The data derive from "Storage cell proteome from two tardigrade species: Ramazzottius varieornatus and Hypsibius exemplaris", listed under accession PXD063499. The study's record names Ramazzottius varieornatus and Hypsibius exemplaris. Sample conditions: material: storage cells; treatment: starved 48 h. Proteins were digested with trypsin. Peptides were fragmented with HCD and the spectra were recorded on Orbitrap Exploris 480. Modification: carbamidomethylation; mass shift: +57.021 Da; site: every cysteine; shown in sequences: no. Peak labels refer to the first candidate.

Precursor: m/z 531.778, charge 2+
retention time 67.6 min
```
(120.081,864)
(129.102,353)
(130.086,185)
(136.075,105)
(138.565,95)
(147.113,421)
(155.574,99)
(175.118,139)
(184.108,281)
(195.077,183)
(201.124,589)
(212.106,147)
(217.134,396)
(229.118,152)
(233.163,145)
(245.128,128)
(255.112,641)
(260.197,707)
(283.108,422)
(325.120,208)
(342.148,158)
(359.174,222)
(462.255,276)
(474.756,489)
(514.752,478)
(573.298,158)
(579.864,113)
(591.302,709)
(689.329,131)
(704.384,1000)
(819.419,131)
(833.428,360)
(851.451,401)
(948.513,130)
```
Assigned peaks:
147.113,y1 +K
260.197,y2 +L
462.255,y4 +SD
591.302,y5 +E
704.384,y6 +L
851.451,y7 +F
948.513,y8 +P
474.756,y8++
212.106,b2 +NP
359.174,b3 +F
129.102,y1-H2O
130.086,y1-NH3
573.298,y5-H2O
833.428,y7-H2O
195.077,b2-NH3
342.148,b3-NH3
184.108,a2
201.124,int DL-CO
217.134,int PF-CO
229.118,int DL
245.128,int PF
120.081,imm F
Top candidate: NPFLESDLK
P(correct): 99%
Mods: none; Molecular formula: C48H75N11O16; Calculated mass: 1061.5393 Da; Matched intensity: 75%; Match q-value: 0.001; Species: Ramazzottius varieornatus; Residues whose order the peaks leave open: S6-D7